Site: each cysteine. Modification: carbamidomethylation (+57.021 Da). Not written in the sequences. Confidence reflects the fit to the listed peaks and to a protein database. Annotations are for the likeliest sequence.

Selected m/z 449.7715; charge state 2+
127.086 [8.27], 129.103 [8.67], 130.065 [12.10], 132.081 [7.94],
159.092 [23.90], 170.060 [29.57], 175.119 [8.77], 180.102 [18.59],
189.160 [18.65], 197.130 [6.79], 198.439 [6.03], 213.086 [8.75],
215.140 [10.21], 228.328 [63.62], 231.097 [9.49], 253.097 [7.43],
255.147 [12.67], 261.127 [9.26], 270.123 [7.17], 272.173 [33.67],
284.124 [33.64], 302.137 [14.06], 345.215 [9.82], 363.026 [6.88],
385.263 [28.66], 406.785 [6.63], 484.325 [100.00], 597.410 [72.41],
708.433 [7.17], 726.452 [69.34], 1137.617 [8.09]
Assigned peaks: y1 (175.119); int(TE-H2O) (213.086); int(TE) (231.097); y2-NH3 (255.147); y2 (272.173); b3-H2O (284.124); b3 (302.137); y4 (484.325); y5 (597.410); y6 (726.452)
Best match: ATEIVIPR
Est. probability: 0.99
Formula: C40H71N11O12
Calculated mass: 897.5284 Da
Precursor error: +0.1 ppm
Protein match: Alpha-glucan phosphorylase (NCTC10529_00274, A0AAX2J137)
Taxon: Kingella kingae
Precursor neutral mass: 897.528 Da
Order not shown by the fragments: A1-T2, V5-I6

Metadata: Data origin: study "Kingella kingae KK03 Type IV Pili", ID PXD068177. The sample was sourced from Kingella kingae PYKK081. Sample conditions: strain: KK03; genotype: wild type; material: purified type IV pili; medium: chocolate agar. The protease here was trypsin. Instrument: Orbitrap Exploris 480.